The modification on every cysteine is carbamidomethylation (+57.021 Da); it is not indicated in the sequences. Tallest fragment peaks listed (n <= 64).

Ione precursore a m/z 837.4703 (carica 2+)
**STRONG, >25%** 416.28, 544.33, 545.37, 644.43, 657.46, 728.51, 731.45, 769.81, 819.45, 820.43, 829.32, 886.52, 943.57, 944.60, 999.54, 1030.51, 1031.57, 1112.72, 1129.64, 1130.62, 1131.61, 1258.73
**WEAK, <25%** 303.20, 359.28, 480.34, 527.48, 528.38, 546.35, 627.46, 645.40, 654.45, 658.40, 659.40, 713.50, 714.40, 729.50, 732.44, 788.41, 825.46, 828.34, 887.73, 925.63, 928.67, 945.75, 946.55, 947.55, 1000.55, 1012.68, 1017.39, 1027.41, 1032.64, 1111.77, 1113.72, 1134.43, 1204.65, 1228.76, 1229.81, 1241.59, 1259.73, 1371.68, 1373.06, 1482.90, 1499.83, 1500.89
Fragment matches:
943.57 y8
544.33 y5-NH3
657.46 y6-NH3
1129.64 y9
731.45 b6
944.60 y8 M+1
1112.72 y9-NH3
1113.72 b9
732.44 b6 M+1
658.40 y6-NH3 M+1
1499.83 b13
828.34 prec-H2O^2
528.38 b5-NH3
714.40 b6-NH3
1500.89 b13 M+1
925.63 y8-H2O
713.50 b6-H2O
1482.90 b13-NH3
527.48 b5-H2O
Possible sequences:
- KISESWRLLSVAER	medium, 75%
- FSALKKLVGSDQAPGR	very low, 5%
- something else	very low, 20%

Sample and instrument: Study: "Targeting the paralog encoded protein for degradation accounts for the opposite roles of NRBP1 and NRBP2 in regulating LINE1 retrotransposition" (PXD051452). Derived from Homo sapiens. Sample details: strain: MCF-7; material: cells; extract: immunoprecipitate, in-gel trypsin digest. Proteins were proteolysed with trypsin. Expect fragment mass errors of up to 0.5 m/z.